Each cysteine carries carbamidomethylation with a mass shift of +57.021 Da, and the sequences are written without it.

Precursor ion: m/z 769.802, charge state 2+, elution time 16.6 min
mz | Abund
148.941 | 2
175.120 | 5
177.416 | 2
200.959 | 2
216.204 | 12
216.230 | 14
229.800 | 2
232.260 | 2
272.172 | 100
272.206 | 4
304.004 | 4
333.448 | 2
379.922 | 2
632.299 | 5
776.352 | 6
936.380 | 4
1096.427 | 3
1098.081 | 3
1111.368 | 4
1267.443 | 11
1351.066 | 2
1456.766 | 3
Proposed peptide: VGGGGDCCGSSSADPR
How sure: strong, 90%
Modifications: only the fixed ones | Formula: C56H91N21O26S2 | Monoisotopic mass: 1537.5886 Da | Share of listed intensity explained: 68% | From protein: F-box protein 22 (FBXO22, A5PJX0) | Residues: 4-19 | Organism: Bos taurus | Measured neutral mass: 1537.589 Da | Residues the ladder does not order: V1-D6, G9-S10, S11-D14
Fragment annotation: 175.120 -> y1; 272.172 -> y2; 632.299 -> y6; 776.352 -> y8; 936.380 -> y9; 1096.427 -> y10; 1267.443 -> b14

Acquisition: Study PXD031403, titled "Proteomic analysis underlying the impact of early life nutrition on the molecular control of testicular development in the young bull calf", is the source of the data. Organism(s): Bos taurus. Sample details: material: testes parenchyma. The peptides come from proteins digested with trypsin. MS/MS on Q Exactive, fragmentation by HCD.